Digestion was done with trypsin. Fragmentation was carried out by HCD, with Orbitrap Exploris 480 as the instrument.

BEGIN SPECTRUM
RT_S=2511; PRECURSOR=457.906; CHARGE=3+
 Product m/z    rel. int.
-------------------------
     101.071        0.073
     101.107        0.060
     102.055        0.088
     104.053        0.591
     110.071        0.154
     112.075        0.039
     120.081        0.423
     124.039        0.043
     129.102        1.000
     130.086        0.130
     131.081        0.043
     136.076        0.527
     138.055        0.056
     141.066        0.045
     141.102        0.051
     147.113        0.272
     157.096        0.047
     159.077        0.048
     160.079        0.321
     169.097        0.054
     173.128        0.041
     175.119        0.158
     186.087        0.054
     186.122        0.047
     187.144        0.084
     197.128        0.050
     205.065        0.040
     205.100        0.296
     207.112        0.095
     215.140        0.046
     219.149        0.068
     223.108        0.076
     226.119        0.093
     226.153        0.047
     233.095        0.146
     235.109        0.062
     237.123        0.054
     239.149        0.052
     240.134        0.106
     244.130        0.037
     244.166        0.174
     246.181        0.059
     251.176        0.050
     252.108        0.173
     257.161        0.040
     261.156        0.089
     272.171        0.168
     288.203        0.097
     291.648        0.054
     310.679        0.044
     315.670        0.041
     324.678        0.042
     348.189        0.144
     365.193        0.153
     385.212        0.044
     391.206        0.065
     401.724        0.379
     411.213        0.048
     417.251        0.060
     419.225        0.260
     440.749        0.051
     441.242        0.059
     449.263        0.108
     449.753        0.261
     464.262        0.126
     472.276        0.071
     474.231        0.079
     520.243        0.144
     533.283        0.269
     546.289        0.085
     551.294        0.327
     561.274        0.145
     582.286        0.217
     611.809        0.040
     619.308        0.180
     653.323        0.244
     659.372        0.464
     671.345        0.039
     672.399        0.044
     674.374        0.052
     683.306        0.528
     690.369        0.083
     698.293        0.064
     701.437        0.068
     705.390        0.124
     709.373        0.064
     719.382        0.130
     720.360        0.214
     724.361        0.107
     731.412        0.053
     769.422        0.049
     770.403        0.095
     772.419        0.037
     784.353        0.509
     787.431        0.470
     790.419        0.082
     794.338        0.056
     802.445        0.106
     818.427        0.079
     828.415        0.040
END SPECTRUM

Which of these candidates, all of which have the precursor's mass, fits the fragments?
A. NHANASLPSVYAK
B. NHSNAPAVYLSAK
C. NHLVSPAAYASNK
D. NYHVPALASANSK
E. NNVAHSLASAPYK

Answer: C

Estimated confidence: 0.99
Peak labels:
101.107  imm. K
110.071  imm. H
129.102  y1-H2O
130.086  y1-NH3
131.081  y2++
136.076  imm. Y
147.113  y1
240.134  internal-PAA
244.130  y2-NH3
252.108  b2
261.156  y2
291.648  y5++
315.670  b6-H2O++
324.678  b6++
348.189  y3
365.193  b3
411.213  y8++
419.225  y4
464.262  b4
474.231  internal-PAAYA
533.283  b5-H2O
551.294  b5
582.286  y5
653.323  y6
719.382  b7
724.361  y7
790.419  b8